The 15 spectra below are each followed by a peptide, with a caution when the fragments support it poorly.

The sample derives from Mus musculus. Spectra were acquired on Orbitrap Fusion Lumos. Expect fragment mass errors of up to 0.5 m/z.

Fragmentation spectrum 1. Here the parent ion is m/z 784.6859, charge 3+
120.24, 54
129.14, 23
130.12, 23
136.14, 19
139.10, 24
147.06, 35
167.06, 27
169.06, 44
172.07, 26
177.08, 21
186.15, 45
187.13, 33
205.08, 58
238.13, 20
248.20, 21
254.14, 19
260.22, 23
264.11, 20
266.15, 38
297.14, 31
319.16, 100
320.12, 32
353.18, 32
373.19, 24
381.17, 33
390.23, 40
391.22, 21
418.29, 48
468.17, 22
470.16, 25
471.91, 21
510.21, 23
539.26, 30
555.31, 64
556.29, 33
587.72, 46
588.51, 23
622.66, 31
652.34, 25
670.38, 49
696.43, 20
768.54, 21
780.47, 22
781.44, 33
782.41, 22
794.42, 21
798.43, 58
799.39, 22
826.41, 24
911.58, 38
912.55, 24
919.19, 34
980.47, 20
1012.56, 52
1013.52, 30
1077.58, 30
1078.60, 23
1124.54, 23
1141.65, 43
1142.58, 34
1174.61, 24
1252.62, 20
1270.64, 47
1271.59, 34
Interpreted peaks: none made
Peptide: unknown

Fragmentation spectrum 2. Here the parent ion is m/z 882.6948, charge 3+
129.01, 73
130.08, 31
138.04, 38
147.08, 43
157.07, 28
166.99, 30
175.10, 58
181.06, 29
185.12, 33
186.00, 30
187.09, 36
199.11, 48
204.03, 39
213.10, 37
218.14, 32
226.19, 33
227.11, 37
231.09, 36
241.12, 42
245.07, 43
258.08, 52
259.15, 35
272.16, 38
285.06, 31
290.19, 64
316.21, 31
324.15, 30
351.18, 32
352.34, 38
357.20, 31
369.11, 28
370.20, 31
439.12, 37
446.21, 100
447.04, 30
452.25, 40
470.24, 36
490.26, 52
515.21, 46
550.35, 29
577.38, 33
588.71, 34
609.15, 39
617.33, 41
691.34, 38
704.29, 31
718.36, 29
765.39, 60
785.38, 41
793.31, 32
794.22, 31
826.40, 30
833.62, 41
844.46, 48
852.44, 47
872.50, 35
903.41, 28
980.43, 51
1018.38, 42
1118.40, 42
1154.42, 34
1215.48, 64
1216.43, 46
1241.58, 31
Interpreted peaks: 175.10 -> y1; 446.21 -> y4; 166.99 -> b3++; 470.24 -> b4; 617.33 -> b5; 718.36 -> b6; 490.26 -> b9++; 157.07 -> y1-H2O; 515.21 -> y5-H3PO4; 765.39 -> y7-H3PO4; 852.44 -> y8-H3PO4; 980.43 -> y9-H3PO4; 1154.42 -> y11-H3PO4; 447.04 -> y4 13C
Peptide: SNMHFTSSSTGGLSSSQSSYS(ph)PSSR - good
Mods: phosphorylation on S21; Cleavages seen: 7 of 24; Taxon: Mus musculus

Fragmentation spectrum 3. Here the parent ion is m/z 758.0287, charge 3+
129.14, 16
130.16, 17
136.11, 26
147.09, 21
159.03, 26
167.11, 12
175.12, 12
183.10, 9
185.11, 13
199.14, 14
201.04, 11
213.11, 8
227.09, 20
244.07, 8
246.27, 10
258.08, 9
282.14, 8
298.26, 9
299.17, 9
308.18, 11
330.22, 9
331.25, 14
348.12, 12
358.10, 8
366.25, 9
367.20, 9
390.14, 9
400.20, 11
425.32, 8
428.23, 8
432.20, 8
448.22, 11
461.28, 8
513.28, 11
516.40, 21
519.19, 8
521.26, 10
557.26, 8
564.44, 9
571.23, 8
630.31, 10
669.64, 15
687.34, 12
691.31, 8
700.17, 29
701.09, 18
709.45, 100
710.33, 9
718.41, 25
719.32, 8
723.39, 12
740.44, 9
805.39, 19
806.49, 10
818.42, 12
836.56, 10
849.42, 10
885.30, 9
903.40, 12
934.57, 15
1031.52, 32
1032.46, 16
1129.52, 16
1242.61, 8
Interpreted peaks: 147.09 -> y1; 331.25 -> y3; 740.44 -> y6; 903.40 -> y7; 1032.46 -> y8; 1129.52 -> y9; 1242.61 -> y10; 366.25 -> b3; 723.39 -> b6; 836.56 -> b7; 129.14 -> y1-H2O; 130.16 -> y1-NH3; 400.20 -> y4-H3PO4; 513.28 -> y5-H3PO4; 805.39 -> y7-H3PO4; 934.57 -> y8-H3PO4; 1031.52 -> y9-H3PO4; 185.11 -> b2-H2O; 461.28 -> b4-H2O; 818.42 -> b7-H2O; 175.12 -> a2; 136.11 -> immonium Y; 806.49 -> y7-H3PO4 13C
Peptide: TTYLEDLPPLPEYELS(ph)PSK - firm
Mods: phosphorylation on S16; Cleavages seen: 10 of 18; Taxon: Mus musculus

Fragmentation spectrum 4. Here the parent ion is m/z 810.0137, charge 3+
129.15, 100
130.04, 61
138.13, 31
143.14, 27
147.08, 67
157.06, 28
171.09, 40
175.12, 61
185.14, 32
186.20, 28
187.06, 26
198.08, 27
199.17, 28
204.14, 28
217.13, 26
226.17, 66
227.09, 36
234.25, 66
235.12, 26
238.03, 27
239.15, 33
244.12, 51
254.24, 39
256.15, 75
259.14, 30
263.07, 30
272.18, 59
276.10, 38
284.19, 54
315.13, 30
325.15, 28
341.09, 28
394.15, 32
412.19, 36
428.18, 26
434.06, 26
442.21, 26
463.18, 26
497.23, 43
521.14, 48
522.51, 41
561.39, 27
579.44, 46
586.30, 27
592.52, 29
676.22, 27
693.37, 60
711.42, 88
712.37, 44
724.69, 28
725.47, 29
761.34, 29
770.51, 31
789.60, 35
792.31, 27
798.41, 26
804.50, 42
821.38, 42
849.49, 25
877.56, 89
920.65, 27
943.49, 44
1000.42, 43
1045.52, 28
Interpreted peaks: 234.25 -> y2; 434.06 -> y4; 521.14 -> y5; 592.52 -> y6; 693.37 -> y7; 821.38 -> y8; 1045.52 -> y10; 724.69 -> y14++; 798.41 -> y15++; 877.56 -> y17++; 175.12 -> b2; 129.15 -> y1-H2O; 217.13 -> y2-NH3; 157.06 -> b2-H2O; 244.12 -> b3-H3PO4; 147.08 -> y1 or a2; 315.13 -> b4-H3PO4 or y3-H2O
Peptide: SSS(ph)ADFGTFSTSQSHQTASTVSK - fair; SS(ph)SADFGTFSTSQSHQTASTVSK - speculative; S(ph)SSADFGTFSTSQSHQTASTVSK - speculative
The fragments leave the site open.
Taxon: Mus musculus

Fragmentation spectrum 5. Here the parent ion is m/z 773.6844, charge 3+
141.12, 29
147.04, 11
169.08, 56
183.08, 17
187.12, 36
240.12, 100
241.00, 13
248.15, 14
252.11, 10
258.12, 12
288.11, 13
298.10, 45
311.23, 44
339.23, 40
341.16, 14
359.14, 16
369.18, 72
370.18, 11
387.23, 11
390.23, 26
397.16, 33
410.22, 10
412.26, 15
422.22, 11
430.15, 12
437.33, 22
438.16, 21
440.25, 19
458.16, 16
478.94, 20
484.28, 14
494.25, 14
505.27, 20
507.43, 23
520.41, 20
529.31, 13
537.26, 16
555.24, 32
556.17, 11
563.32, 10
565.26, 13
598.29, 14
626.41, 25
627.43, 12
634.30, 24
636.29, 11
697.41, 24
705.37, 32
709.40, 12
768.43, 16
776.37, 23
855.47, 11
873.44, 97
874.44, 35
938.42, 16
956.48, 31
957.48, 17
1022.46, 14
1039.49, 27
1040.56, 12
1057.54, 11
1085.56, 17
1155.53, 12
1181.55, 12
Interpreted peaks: 147.04 -> y1; 248.15 -> y2; 390.23 -> y4; 505.27 -> y5; 634.30 -> y6; 705.37 -> y7; 776.37 -> y8; 873.44 -> y9; 437.33 -> y9++; 1155.53 -> y11; 183.08 -> b2; 298.10 -> b3; 397.16 -> b4; 494.25 -> b5; 565.26 -> b6; 636.29 -> b7; 1022.46 -> b11; 1057.54 -> y11-H3PO4; 369.18 -> a4; 537.26 -> a6; 956.48 -> y10-H3PO4 or b20-H2O++; 874.44 -> y9 13C
Peptide: (pyro)-QADVPAAVTDAAATT(ph)PAAEDAATK - good; (pyro)-QADVPAAVTDAAAT(ph)TPAAEDAATK - speculative
The fragments leave the site open.
Mods: cyclisation to pyroglutamate on the N-terminus and phosphorylation on T15; Cleavages seen: 16 of 23; Taxon: Mus musculus

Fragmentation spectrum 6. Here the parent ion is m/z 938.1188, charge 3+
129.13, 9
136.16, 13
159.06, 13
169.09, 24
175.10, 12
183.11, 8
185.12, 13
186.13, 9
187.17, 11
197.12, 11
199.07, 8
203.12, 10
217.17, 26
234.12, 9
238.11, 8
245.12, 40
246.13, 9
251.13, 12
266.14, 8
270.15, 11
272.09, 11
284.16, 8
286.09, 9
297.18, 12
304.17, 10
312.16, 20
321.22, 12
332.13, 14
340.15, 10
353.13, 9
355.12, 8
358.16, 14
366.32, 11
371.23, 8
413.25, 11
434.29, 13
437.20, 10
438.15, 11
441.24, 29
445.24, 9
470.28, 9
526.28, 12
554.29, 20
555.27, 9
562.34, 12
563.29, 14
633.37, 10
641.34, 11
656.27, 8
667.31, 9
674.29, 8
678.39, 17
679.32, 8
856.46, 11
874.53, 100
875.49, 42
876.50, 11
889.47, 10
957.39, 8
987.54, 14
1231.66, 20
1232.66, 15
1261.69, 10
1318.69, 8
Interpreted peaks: none made
Peptide: unidentified

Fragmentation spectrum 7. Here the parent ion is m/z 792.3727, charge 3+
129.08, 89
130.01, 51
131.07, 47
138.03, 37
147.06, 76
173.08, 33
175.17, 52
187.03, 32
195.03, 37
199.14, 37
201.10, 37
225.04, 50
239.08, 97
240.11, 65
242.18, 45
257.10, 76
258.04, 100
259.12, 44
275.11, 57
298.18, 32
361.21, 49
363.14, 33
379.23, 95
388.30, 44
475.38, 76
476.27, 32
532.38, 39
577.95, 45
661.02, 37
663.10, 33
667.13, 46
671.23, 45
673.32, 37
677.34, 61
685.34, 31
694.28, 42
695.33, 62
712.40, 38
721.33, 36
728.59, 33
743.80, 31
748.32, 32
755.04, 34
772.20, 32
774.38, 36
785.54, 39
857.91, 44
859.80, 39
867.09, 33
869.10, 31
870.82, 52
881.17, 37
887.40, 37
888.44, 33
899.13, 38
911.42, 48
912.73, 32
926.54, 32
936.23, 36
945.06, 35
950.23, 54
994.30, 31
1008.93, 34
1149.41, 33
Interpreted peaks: none made
Peptide: none found

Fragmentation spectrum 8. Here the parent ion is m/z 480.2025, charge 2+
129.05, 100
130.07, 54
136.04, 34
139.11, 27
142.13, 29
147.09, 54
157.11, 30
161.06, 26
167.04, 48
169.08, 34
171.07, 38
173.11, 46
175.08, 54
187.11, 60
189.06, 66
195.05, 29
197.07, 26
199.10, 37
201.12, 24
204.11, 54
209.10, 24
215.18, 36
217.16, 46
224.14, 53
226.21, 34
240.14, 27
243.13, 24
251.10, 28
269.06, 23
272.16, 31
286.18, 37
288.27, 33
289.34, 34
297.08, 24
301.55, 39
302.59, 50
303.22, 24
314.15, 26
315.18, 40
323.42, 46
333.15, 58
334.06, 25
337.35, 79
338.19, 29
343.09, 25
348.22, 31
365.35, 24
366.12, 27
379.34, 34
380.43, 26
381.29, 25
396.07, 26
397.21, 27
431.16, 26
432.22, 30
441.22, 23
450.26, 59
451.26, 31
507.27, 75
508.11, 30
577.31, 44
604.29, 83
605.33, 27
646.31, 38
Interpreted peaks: 175.08 -> y1; 450.26 -> y4; 507.27 -> y5; 604.29 -> y6; 189.06 -> b2; 157.11 -> y1-H2O; 171.07 -> b2-H2O; 161.06 -> a2; 431.16 -> precursor-H3PO4++; 508.11 -> y5 13C; 605.33 -> y6 13C
Peptide: TSS(ph)PGGAFR - good; TS(ph)SPGGAFR - speculative; T(ph)SSPGGAFR - speculative
The fragments leave the site open.
Mods: phosphorylation on S3; Cleavages seen: 5 of 8; Taxon: Mus musculus

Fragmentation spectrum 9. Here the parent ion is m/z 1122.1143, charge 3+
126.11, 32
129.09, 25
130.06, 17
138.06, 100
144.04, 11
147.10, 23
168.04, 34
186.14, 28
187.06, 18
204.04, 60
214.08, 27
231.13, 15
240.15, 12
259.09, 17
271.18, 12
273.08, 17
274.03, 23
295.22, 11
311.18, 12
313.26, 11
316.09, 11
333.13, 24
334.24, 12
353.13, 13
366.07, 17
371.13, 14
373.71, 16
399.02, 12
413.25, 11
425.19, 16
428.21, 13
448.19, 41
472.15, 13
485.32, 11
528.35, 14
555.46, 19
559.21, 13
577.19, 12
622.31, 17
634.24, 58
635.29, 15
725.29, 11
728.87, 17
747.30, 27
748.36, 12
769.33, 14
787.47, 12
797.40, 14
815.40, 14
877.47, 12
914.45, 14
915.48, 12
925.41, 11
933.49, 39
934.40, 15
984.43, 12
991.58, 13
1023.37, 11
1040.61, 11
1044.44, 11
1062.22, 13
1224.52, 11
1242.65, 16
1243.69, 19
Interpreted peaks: none made
Peptide: unassigned

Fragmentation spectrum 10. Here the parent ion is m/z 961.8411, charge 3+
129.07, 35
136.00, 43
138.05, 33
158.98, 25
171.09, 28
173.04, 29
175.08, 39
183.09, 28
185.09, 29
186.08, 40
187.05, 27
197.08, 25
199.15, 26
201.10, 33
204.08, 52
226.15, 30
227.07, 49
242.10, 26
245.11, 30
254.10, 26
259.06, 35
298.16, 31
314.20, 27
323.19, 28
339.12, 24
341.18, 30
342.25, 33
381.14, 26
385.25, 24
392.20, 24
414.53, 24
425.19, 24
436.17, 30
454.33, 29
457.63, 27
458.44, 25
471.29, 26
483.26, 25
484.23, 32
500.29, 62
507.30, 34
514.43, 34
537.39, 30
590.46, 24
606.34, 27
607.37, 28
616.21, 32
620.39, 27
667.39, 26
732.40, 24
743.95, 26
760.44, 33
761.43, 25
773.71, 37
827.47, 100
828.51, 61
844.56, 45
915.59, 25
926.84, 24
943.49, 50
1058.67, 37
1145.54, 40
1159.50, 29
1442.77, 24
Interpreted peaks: none made
Peptide: unidentified

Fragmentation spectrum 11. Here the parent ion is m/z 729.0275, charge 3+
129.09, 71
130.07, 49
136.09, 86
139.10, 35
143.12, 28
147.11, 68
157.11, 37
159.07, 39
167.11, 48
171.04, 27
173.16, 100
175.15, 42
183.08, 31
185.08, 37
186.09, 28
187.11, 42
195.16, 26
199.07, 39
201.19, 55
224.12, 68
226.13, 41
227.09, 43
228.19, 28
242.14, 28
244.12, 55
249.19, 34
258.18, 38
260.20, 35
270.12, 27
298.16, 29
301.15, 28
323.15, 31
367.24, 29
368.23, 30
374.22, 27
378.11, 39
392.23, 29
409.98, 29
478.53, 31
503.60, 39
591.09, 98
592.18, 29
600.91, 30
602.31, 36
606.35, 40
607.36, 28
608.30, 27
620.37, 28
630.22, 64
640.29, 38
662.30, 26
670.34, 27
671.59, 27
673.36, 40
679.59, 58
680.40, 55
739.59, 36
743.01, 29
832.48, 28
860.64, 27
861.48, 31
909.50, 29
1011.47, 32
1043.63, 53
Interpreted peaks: 147.11 -> y1; 260.20 -> y2; 374.22 -> y3; 602.31 -> y5; 673.36 -> y6; 1043.63 -> y10; 591.09 -> y11++; 739.59 -> y14++; 832.48 -> y16++; 909.50 -> y18++; 201.19 -> b2; 368.23 -> b3; 129.09 -> y1-H2O; 242.14 -> y2-H2O; 270.12 -> b3-H3PO4; 367.24 -> b4-H3PO4; 173.16 -> a2; 503.60 -> b10++ or y4
Peptide: TVS(ph)PGSVSPIHGQGQAVENLK - good
Mods: phosphorylation on S3; Cleavages seen: 11 of 20; Taxon: Mus musculus

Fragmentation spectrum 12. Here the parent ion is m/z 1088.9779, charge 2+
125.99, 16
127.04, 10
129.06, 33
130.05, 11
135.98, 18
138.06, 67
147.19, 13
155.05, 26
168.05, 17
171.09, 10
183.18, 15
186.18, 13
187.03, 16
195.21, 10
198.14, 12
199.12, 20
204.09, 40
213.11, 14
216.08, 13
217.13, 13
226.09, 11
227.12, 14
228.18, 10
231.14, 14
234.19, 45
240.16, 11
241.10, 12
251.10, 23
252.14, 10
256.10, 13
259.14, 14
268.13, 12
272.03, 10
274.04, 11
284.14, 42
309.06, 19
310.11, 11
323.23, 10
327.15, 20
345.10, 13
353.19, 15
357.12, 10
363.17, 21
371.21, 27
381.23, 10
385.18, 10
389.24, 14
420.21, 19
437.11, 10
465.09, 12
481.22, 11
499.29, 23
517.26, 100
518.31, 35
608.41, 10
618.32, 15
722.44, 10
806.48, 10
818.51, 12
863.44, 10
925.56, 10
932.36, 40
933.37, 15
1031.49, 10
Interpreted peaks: 147.19 -> y1; 234.19 -> y2; 363.17 -> y3; 420.21 -> y4; 517.26 -> y5; 618.32 -> y6; 818.51 -> y8; 1031.49 -> y18++; 465.09 -> b4; 863.44 -> b7; 129.06 -> y1-H2O; 499.29 -> y5-H2O; 932.36 -> b8-H3PO4; 251.10 -> a2; 437.11 -> a4; 135.98 -> immonium Y; 518.31 -> y5 13C; 933.37 -> b8-H3PO4 13C
Peptide: DYGEELRS(ph)PMTSLTPGESK - fair; DYGEELRSPMT(ph)SLTPGESK - speculative; DYGEELRSPMTS(ph)LTPGESK - speculative
The fragments leave the site open.
Taxon: Mus musculus

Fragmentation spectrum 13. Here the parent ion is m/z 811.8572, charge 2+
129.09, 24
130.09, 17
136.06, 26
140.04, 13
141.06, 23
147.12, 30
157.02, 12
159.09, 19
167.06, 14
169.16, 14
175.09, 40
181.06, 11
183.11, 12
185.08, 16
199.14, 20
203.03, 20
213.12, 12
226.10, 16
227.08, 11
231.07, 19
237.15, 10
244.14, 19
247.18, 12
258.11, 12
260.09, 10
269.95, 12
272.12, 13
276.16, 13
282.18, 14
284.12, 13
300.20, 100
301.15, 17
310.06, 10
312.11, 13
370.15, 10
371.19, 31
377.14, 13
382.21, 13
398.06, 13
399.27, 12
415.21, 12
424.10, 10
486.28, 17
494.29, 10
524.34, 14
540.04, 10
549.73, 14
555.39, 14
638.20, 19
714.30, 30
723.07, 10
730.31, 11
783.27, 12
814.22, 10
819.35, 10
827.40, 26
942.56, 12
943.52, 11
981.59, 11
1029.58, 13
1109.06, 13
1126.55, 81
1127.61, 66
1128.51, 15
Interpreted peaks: 175.09 -> y1; 486.28 -> y4; 714.30 -> y6; 827.40 -> y7; 942.56 -> y8; 1029.58 -> y9; 1126.55 -> y10; 231.07 -> b2; 398.06 -> b3; 157.02 -> y1-H2O; 272.12 -> y2-H2O; 371.19 -> y3-H2O; 213.12 -> b2-H2O; 300.20 -> b3-H3PO4; 203.03 -> a2; 370.15 -> a3; 1127.61 -> y10 13C
Peptide: TES(ph)VPSDINNPVDR - good
Mods: phosphorylation on S3; Cleavages seen: 9 of 13; Taxon: Mus musculus

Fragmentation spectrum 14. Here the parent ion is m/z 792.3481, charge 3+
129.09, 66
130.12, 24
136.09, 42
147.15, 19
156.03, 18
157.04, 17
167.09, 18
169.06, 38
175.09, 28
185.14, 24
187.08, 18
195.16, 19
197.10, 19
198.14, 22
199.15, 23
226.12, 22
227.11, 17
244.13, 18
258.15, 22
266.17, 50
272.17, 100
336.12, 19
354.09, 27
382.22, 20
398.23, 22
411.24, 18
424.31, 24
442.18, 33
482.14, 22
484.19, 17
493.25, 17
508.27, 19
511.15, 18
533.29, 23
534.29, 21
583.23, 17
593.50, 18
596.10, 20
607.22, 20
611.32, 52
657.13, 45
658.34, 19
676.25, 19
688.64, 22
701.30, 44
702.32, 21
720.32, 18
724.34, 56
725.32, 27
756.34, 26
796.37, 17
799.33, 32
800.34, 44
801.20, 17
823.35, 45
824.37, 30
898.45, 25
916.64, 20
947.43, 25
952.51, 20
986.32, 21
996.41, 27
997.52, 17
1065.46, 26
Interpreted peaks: 175.09 -> y1; 272.17 -> y2; 799.33 -> y7; 947.43 -> y16++; 354.09 -> b3; 411.24 -> b4; 482.14 -> b5; 611.32 -> b6; 724.34 -> b7; 823.35 -> b8; 442.18 -> y4-H3PO4; 701.30 -> y7-H3PO4; 800.34 -> y8-H3PO4; 336.12 -> b3-H2O; 898.45 -> y8 or y16-H3PO4++; 136.09 -> immonium Y; 702.32 -> y7-H3PO4 13C; 725.32 -> b7 13C; 801.20 -> y8-H3PO4 13C; 824.37 -> b8 13C
Peptide: TDHGAEIVYKS(ph)PVVSGDTS(ph)PR - good; TDHGAEIVYKS(ph)PVVSGDT(ph)SPR - speculative
The fragments leave the site open.
Mods: phosphorylation on S11 and phosphorylation on S19; Cleavages seen: 9 of 20; Taxon: Mus musculus

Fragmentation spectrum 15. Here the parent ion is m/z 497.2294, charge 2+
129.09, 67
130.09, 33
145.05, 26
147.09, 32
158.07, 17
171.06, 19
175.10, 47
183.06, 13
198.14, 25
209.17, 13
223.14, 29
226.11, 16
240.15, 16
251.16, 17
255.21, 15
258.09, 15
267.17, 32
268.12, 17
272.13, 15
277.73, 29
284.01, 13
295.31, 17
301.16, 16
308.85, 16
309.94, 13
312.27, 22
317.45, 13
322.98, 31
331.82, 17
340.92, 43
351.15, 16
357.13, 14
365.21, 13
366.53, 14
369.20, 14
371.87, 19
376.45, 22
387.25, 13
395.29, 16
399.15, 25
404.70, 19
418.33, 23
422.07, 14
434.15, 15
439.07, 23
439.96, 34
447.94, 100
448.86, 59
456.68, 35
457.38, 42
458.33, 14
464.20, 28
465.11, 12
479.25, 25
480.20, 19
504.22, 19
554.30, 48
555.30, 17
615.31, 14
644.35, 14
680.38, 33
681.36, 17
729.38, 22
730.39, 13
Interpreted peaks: 175.10 -> y1; 457.38 -> y4; 554.30 -> y5; 277.73 -> y5++; 145.05 -> b2; 439.96 -> b5; 158.07 -> y1-NH3; 680.38 -> y7-H3PO4; 340.92 -> y7-H3PO4++; 198.14 -> b3-H2O; 422.07 -> b5-H2O; 447.94 -> precursor-H3PO4++; 458.33 -> y4 13C; 555.30 -> y5 13C; 681.36 -> y7-H3PO4 13C
Peptide: SGAGS(ph)PPGKR - firm
Mods: phosphorylation on S5; Cleavages seen: 4 of 9; Taxon: Mus musculus